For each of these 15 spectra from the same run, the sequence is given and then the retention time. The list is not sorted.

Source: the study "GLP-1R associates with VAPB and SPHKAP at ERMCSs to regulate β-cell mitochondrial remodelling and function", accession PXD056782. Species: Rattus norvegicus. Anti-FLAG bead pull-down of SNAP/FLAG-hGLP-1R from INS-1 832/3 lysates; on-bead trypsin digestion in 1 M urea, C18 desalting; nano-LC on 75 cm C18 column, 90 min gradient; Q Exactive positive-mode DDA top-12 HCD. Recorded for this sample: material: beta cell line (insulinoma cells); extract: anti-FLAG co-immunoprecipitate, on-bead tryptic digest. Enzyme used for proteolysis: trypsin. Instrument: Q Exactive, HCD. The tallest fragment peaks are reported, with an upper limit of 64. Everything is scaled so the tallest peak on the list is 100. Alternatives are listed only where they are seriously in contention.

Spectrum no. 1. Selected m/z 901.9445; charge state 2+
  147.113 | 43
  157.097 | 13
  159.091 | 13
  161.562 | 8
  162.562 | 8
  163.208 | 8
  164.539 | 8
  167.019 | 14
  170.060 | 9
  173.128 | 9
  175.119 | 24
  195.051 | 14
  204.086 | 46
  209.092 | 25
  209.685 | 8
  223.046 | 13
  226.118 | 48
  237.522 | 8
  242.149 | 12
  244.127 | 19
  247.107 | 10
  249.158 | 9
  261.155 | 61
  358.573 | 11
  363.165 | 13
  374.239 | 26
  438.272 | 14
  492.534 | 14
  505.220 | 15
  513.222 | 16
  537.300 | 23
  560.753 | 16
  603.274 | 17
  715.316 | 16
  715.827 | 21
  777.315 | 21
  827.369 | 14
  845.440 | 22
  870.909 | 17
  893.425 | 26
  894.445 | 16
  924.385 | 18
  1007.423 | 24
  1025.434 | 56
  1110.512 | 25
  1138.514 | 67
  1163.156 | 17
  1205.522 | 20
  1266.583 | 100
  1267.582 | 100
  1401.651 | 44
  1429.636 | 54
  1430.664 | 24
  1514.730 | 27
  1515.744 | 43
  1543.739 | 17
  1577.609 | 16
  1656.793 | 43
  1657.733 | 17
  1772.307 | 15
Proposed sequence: RSTEEACFTLQYLNK
Est. probability: 99%
Runners-up: none found
Ions assigned: y1 147.113, y2 261.155, y3 374.239, y4 537.300, b5 603.274, b7 777.315, b8 924.385, b9 1025.434, b9^2 513.222, b10 1138.514, b11 1266.583, b12 1429.636, b12^2 715.316, b14 1656.793, y2-NH3 244.127, b9-H2O 1007.423, b10-H2O^2 560.753, a12 1401.651, parent-NH3^2 893.425, LQ internal 242.149, b11+i 1267.582
RT (min): 72.9

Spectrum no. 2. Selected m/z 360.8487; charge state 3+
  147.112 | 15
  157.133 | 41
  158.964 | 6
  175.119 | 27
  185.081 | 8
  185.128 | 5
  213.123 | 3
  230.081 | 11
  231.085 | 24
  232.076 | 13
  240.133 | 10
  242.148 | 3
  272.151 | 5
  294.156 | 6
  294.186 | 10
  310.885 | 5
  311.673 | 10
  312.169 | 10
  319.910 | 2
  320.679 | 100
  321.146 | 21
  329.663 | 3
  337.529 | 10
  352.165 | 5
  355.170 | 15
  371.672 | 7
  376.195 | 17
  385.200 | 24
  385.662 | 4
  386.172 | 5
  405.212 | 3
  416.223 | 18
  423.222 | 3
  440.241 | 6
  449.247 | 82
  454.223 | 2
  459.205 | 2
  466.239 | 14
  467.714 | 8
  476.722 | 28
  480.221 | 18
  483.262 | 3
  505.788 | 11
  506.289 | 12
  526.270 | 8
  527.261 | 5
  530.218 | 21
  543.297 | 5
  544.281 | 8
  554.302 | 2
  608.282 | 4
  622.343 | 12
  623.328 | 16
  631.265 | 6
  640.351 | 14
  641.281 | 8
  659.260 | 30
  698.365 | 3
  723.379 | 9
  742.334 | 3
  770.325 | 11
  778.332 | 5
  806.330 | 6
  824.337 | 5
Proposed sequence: KEREDEFK
Est. probability: 99%
Runners-up: none found
Ions assigned: y1 147.112, y2 294.186, y3 423.222, y7^2 476.722, b4 543.297, b4^2 272.151, b5^2 329.663, b7^2 467.714, y3-H2O 405.212, b2-H2O 240.133, b4-NH3 526.270, b5-NH3 641.281, b5-NH3^2 321.146, b6-NH3 770.325, b6-NH3^2 385.662, b7-NH3^2 459.205, parent-NH3^3 355.170
RT (min): 29.3

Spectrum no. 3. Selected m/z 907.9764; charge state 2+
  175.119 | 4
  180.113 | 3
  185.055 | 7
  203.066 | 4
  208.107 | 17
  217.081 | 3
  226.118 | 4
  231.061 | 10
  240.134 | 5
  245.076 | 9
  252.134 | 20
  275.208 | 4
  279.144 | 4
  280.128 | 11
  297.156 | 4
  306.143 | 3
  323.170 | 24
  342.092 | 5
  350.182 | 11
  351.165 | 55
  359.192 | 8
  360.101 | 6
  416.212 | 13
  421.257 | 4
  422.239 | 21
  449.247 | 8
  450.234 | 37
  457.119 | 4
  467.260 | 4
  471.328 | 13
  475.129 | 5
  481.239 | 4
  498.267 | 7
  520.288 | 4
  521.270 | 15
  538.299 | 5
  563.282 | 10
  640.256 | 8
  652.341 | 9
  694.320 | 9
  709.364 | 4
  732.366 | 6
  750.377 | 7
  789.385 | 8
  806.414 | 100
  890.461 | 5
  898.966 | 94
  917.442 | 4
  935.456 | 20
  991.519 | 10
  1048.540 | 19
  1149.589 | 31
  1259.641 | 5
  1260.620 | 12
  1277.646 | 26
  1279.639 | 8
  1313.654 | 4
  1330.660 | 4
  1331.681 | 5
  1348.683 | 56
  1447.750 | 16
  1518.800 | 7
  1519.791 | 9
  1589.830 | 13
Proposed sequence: QPAAVAQTLEPGPGPPER
Est. probability: 99%
Runners-up: none found
Ions assigned: y1 175.119, y4 498.267, y6 652.341, y7 709.364, y8 806.414, y9 935.456, y10 1048.540, y11 1149.589, y12 1277.646, y13 1348.683, y14 1447.750, y15 1518.800, y16 1589.830, b2 226.118, b3 297.156, b5 467.260, b6 538.299, y4-NH3 481.239, y8-NH3 789.385, y9-H2O 917.442, y12-H2O 1259.641, y12-NH3 1260.620, b2-H2O 208.107, b3-H2O 279.144, b3-NH3 280.128, b4-H2O 350.182, b4-NH3 351.165, b5-H2O 449.247, b5-NH3 450.234, b6-H2O 520.288, b6-NH3 521.270, b8-NH3 750.377, b10-H2O 991.519, parent-H2O^2 898.966, PAA internal 240.134, PGP internal 252.134, y15+i 1519.791
RT (min): 62.0

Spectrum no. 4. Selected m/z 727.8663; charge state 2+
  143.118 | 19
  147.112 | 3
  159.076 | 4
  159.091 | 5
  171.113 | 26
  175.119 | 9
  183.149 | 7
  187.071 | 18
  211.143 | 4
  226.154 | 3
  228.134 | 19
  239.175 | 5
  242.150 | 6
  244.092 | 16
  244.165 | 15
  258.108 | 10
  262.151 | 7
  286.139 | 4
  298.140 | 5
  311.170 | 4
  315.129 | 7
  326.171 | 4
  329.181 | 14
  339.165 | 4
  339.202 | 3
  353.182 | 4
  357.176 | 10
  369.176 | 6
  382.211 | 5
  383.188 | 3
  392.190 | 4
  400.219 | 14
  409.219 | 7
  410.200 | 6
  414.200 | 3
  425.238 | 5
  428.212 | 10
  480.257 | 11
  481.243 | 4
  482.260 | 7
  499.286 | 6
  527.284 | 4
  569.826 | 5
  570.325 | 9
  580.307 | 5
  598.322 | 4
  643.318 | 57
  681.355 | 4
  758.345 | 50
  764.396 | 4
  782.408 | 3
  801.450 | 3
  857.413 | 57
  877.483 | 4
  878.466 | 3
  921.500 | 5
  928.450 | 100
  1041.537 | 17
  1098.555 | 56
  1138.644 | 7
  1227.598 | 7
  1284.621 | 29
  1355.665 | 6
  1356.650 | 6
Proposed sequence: VAGEGLAVDYAFSR
Est. probability: 99%
Runners-up: none found
Ions assigned: y1 175.119, y2 262.151, y3 409.219, y4 480.257, y5 643.318, y6 758.345, y7 857.413, y8 928.450, y9 1041.537, y10 1098.555, y11 1227.598, y12 1284.621, y13 1355.665, b2 171.113, b3 228.134, b4 357.176, b5 414.200, b6 527.284, b7 598.322, y3-NH3 392.190, b4-H2O 339.165, b7-H2O 580.307, a2 143.118, a4 329.181, a6 499.286, a7 570.325, GE-CO internal 159.076, GE internal 187.071, GLA internal 242.150, GEG internal 244.092, AGE internal 258.108, AVD internal 286.139, AGEG internal 315.129
RT (min): 81.0

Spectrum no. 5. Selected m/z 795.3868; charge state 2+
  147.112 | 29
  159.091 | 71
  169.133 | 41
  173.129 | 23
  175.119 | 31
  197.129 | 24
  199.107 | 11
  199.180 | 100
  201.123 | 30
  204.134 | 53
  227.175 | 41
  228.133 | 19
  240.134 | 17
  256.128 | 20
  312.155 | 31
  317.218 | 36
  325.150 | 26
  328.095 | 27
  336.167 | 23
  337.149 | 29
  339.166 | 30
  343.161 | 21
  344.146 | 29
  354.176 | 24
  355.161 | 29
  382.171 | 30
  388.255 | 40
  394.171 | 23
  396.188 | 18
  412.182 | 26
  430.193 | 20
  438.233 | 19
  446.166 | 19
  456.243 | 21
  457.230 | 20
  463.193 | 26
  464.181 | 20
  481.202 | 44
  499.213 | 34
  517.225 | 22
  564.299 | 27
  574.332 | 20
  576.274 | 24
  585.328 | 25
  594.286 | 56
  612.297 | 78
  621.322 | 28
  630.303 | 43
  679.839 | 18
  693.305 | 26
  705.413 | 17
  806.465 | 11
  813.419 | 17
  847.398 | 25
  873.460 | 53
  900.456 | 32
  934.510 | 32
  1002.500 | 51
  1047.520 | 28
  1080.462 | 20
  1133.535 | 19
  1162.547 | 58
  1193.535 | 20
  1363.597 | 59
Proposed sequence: ILDDMEGNQWALGK
Est. probability: 99%
Runners-up: none found
Ions assigned: y1 147.112, y2 204.134, y3 317.218, y4 388.255, y5 574.332, y8 873.460, y9 1002.500, y10 1133.535, y12 1363.597, b2 227.175, b4 457.230, a2 199.180, LDD internal 344.146, W immonium 159.091
RT (min): 86.3

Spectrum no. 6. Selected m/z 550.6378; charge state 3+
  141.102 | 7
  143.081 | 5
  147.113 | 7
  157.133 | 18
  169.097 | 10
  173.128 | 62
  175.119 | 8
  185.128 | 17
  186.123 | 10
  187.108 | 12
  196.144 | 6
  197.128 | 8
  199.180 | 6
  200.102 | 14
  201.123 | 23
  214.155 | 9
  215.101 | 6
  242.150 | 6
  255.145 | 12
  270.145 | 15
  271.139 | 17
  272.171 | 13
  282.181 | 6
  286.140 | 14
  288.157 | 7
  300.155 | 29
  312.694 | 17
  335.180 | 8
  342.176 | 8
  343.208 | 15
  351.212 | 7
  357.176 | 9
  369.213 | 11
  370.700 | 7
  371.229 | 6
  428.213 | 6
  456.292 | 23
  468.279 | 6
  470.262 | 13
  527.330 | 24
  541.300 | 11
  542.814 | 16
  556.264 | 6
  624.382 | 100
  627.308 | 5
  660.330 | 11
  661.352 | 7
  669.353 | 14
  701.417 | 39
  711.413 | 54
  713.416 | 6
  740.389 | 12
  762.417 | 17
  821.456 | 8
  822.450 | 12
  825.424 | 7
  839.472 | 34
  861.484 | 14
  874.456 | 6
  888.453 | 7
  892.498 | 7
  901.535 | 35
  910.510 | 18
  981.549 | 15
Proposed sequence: LADVAAQAAQSPALAPR
Est. probability: 99%
Runners-up: none found
Ions assigned: y1 175.119, y2 272.171, y3 343.208, y4 456.292, y5 527.330, y6 624.382, y6^2 312.694, y7 711.413, y8 839.472, y9 910.510, y10 981.549, b2 185.128, b3 300.155, b5 470.262, b6 541.300, b7 669.353, b8 740.389, y2-NH3 255.145, y8-H2O 821.456, y8-NH3 822.450, y9-H2O 892.498, a2 157.133, PA-CO internal 141.102, AA internal 143.081, PA internal 169.097, DV-CO internal 187.108, AQ internal 200.102, DV internal 215.101, VAA internal 242.150, AAQ internal 271.139, PAL internal 282.181, ADV internal 286.140, AAQA internal 342.176, ADVA internal 357.176, SPAL internal 369.213
RT (min): 66.8

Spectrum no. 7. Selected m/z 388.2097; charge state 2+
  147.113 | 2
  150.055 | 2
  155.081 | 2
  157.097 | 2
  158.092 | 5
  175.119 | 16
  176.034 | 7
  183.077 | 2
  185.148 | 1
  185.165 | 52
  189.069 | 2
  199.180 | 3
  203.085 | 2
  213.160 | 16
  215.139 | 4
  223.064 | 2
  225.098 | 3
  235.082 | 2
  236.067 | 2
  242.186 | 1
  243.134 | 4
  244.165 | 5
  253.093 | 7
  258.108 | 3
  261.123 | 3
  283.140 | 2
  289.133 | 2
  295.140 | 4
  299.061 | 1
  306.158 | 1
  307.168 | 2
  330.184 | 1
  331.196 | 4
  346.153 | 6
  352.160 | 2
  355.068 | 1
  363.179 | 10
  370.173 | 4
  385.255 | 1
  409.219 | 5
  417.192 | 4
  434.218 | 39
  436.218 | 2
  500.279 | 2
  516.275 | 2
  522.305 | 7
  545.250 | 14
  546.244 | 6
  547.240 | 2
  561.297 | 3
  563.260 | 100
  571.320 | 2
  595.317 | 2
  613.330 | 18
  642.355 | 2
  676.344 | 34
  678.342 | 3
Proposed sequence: VLEAGMR
Est. probability: 99%
Runners-up: none found
Ions assigned: y1 175.119, y2 306.158, y3 363.179, y4 434.218, y5 563.260, y6 676.344, b2 213.160, y1-NH3 158.092, y2-NH3 289.133, y3-NH3 346.153, y4-NH3 417.192, y5-H2O 545.250, a2 185.165, GM internal 189.069, LE-CO internal 215.139, LE internal 243.134, EAG internal 258.108
RT (min): 43.4

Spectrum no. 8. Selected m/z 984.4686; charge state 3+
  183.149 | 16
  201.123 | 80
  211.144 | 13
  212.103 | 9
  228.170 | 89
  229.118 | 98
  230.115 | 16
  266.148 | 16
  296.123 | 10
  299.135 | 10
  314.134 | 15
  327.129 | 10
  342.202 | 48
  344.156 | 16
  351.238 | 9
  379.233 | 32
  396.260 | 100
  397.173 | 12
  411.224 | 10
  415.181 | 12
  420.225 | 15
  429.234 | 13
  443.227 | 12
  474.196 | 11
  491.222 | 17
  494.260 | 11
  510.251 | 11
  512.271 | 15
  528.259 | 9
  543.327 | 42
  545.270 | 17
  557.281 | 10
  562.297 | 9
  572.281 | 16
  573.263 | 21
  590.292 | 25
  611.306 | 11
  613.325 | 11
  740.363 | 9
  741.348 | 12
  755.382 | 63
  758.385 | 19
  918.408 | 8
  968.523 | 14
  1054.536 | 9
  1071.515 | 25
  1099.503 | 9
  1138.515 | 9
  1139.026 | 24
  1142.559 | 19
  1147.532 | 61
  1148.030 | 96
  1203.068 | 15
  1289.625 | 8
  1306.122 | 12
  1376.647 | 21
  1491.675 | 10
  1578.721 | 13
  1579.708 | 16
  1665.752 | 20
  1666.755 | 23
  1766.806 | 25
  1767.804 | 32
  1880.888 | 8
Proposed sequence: DLLSTQPSETLTSSDSFASTQPTHSWK
Est. probability: 99%
Runners-up: none found
Ions assigned: y3 420.225, y4 557.281, y9 1071.515, y10 1142.559, y11 1289.625, y12 1376.647, y13 1491.675, y14 1578.721, y15 1665.752, y16 1766.806, y21^2 1147.532, b2 229.118, b3 342.202, b4 429.234, b7 755.382, b18 1880.888, y21-H2O^2 1138.515, y21-NH3^2 1139.026, y22-NH3^2 1203.068, b4-H2O 411.224, b5-H2O 512.271, a2 201.123, TQ-H2O internal 212.103, TQ internal 230.115, PSE-H2O internal 296.123, PSE internal 314.134, PSET internal 415.181, y21^2+i 1148.030, y15+i 1666.755, y16+i 1767.804
RT (min): 84.3

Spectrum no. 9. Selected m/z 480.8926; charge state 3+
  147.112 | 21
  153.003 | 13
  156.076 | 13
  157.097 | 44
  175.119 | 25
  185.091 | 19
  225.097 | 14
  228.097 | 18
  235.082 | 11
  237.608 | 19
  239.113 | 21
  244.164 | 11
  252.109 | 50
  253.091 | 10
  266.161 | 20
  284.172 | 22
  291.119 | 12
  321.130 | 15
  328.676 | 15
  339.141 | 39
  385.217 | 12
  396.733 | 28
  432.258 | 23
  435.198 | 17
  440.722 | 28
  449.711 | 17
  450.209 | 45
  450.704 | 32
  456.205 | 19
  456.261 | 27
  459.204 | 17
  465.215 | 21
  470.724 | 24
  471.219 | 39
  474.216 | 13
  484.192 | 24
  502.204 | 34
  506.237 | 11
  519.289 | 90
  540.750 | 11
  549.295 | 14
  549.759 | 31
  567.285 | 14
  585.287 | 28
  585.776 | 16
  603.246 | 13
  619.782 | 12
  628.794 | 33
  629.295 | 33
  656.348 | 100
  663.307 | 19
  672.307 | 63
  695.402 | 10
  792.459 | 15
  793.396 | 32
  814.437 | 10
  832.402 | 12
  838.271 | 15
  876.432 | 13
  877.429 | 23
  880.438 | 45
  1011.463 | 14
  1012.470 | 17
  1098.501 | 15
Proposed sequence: PSSASMSHHSSGLR
Est. probability: 99%
Runners-up: none found
Ions assigned: y1 175.119, y4 432.258, y5 519.289, y6 656.348, y6^2 328.676, y7 793.396, y8 880.438, y8^2 440.722, y9 1011.463, y9^2 506.237, y10 1098.501, y10^2 549.759, y11^2 585.287, y12^2 628.794, y13^2 672.307, b2 185.091, y10-H2O^2 540.750, y12-H2O^2 619.782, y13-H2O^2 663.307, a2 157.097, SH internal 225.097, y12^2+i 629.295, y9+i 1012.470
RT (min): 31.4

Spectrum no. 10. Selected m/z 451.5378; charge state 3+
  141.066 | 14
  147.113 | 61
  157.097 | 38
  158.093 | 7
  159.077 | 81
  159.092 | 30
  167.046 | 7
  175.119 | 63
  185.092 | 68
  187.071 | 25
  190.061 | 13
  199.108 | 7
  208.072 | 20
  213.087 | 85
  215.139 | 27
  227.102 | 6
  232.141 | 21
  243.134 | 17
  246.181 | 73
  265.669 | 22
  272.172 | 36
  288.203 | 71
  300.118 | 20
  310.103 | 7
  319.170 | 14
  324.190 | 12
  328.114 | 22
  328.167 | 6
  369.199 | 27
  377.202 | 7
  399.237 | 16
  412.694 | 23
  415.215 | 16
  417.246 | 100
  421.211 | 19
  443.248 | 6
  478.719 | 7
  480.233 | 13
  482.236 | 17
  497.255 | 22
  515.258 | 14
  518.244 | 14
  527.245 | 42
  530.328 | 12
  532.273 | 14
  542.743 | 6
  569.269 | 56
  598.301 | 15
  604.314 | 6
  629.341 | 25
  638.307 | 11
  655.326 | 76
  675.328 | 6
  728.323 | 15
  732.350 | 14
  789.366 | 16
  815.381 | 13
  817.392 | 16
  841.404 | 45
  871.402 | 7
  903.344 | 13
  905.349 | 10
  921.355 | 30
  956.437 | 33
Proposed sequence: SPDPDWGTQHGR
Est. probability: 99%
Runners-up: none found
Ions assigned: y1 175.119, y2 232.141, y3 369.199, y4 497.255, y5 598.301, y6 655.326, y6^2 328.167, y7 841.404, y8 956.437, y8^2 478.719, y9^2 527.245, b2 185.092, b3 300.118, y1-NH3 158.093, y4-NH3 480.233, y7-NH3^2 412.694, y9-H2O^2 518.244, a2 157.097, DPD internal 328.114, W immonium 159.092
RT (min): 41.2

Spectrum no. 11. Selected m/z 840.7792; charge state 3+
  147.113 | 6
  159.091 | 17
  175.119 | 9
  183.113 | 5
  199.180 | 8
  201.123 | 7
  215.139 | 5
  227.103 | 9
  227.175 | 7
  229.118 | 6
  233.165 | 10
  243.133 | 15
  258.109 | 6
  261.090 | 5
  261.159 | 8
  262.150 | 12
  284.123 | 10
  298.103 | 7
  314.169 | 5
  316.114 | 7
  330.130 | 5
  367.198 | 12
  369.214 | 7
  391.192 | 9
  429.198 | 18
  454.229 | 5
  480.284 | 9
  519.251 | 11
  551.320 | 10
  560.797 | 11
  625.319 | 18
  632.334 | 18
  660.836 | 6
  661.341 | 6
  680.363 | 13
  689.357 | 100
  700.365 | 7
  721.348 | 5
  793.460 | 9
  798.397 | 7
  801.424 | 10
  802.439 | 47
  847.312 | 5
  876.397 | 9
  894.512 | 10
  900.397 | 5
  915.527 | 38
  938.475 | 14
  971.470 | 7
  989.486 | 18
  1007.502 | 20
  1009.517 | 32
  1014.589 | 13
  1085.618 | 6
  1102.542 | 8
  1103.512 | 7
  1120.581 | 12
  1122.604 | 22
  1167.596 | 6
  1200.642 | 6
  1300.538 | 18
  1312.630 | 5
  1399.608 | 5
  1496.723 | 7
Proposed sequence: FLGGTTDTTILEADAVLLGLQESR
Est. probability: 99%
Runners-up: none found
Ions assigned: y1 175.119, y2 262.150, y3 391.192, y4 519.251, y5 632.334, y6 689.357, y7 802.439, y8 915.527, y9 1014.589, y10 1085.618, y11 1200.642, b2 261.159, b10 1007.502, b11 1120.581, b9-H2O 876.397, b10-H2O 989.486, a2 233.165, IL-CO internal 199.180, TI internal 215.139, IL internal 227.175, LE internal 243.133, QE internal 258.109, EAD-H2O internal 298.103, LEA internal 314.169, EAD internal 316.114, LEAD internal 429.198
RT (min): 110.4

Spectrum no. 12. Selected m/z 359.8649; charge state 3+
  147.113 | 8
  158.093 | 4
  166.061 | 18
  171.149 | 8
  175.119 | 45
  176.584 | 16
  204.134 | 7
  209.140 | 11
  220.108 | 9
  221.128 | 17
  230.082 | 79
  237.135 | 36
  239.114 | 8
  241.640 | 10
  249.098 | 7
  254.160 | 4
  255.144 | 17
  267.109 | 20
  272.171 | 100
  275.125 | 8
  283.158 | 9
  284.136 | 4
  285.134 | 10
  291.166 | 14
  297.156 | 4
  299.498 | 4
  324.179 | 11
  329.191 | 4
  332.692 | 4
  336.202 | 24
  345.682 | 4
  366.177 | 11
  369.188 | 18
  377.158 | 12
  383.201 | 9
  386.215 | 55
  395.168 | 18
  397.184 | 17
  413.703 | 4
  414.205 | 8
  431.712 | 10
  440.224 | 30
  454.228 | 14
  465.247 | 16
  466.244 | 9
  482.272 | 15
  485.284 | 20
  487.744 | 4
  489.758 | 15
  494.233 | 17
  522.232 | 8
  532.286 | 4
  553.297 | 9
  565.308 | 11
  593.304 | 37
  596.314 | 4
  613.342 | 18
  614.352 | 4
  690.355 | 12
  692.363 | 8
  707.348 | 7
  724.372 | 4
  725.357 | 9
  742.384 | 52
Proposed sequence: VVHEQVNPR
Est. probability: 99%
Runners-up: none found
Ions assigned: y1 175.119, y2 272.171, y3 386.215, y4 485.284, y5 613.342, y6 742.384, y7^2 440.224, y8^2 489.758, b3 336.202, b4 465.247, b5 593.304, b5^2 297.156, y1-NH3 158.093, y2-H2O 254.160, y2-NH3 255.144, y3-NH3 369.188, y5-NH3 596.314, y6-H2O 724.372, y6-NH3 725.357, y7-NH3^2 431.712, a2 171.149, a5 565.308, VH-CO internal 209.140, VH internal 237.135, HE-CO internal 239.114, HE-H2O internal 249.098, HE internal 267.109, VHE internal 366.177, HEQ-H2O internal 377.158, HEQ internal 395.168, VHEQ internal 494.233
Likely interfering peptide: TFHHVYSGK (3+, m/z 359.18): y1 147.113, y2 204.134, y3 291.166, y4 454.228, y5 553.297, y6 690.355
RT (min): 32.5

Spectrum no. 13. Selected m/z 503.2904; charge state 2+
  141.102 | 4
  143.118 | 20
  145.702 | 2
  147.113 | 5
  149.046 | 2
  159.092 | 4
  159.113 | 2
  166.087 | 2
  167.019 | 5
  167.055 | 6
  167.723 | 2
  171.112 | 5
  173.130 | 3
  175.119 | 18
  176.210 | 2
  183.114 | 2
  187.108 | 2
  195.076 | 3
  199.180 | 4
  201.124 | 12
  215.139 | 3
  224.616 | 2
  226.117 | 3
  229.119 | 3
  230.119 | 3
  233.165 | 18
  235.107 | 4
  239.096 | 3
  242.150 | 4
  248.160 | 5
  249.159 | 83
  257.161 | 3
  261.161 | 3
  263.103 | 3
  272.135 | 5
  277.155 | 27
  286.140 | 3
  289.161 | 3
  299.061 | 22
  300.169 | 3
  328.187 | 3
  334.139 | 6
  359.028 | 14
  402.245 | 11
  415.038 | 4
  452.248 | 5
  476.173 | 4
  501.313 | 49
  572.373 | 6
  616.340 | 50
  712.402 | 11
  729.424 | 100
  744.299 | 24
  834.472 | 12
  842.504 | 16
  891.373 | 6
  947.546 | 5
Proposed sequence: YLLDVLNR
Est. probability: 99%
Runners-up: none found
Ions assigned: y1 175.119, y2 289.161, y3 402.245, y4 501.313, y5 616.340, y6 729.424, y7 842.504, b2 277.155, y2-NH3 272.135, y6-NH3 712.402, a2 249.159, LD-CO internal 201.124, LD internal 229.119, LDV internal 328.187
RT (min): 87.4

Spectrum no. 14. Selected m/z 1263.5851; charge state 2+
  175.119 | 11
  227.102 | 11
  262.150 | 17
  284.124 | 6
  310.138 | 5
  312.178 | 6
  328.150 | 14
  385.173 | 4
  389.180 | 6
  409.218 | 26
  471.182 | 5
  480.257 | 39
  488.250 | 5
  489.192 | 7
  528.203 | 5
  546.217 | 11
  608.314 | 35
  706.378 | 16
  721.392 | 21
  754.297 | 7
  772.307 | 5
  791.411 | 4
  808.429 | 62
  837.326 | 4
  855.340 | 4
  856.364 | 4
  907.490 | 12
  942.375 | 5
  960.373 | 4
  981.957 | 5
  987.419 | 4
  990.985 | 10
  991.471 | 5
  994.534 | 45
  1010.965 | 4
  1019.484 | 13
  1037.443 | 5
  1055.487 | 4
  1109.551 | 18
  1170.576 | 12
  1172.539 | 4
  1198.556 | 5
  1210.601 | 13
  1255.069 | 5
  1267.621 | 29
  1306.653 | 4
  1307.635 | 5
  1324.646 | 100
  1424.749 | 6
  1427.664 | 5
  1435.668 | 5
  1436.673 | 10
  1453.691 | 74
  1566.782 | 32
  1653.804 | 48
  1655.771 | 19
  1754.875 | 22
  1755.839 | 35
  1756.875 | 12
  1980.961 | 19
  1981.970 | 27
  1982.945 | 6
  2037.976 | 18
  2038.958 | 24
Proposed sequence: GDTSGAGPETSLEGGTDSVSLQAFSR
Est. probability: 99%
Runners-up: none found
Ions assigned: y1 175.119, y2 262.150, y3 409.218, y4 480.257, y5 608.314, y6 721.392, y7 808.429, y8 907.490, y9 994.534, y10 1109.551, y11 1210.601, y12 1267.621, y13 1324.646, y14 1453.691, y15 1566.782, y16 1653.804, y17 1754.875, y19 1980.961, y19^2 990.985, y20 2037.976, y20^2 1019.484, b6 489.192, b7 546.217, b9 772.307, b11 960.373, y7-NH3 791.411, y13-H2O 1306.653, y13-NH3 1307.635, y14-H2O 1435.668, y14-NH3 1436.673, y19-H2O^2 981.957, y20-NH3^2 1010.965, b6-H2O 471.182, b7-H2O 528.203, b9-H2O 754.297, b10-H2O 855.340, b11-H2O 942.375, parent-NH3^2 1255.069, PE internal 227.102, GPE internal 284.124, PET-H2O internal 310.138, PET internal 328.150, GPET internal 385.173, y19+i 1981.970
RT (min): 87.0

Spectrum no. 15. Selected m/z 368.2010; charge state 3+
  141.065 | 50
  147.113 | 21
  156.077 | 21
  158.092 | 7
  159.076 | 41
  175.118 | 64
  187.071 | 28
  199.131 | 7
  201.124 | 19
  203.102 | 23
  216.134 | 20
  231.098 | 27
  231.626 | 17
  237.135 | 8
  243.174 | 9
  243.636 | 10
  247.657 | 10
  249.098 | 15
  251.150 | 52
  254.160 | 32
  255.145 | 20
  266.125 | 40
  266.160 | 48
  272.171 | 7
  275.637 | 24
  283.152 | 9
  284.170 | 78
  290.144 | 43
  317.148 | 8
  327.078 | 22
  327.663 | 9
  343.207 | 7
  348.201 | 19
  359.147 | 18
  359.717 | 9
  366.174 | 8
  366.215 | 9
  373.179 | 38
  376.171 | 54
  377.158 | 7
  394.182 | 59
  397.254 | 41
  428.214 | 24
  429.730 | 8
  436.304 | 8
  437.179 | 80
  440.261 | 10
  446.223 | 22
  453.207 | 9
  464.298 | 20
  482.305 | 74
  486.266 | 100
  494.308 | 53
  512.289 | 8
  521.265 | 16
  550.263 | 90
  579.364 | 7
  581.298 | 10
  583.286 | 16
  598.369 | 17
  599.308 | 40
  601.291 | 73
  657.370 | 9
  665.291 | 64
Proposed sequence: SKTEYPLHK
Est. probability: 99%
Runners-up: none found
Ions assigned: y1 147.113, y2 284.170, y3 397.254, y3^2 199.131, y4 494.308, y4^2 247.657, y5 657.370, b2 216.134, b4 446.223, y2-H2O 266.160, b4-H2O 428.214
RT (min): 33.5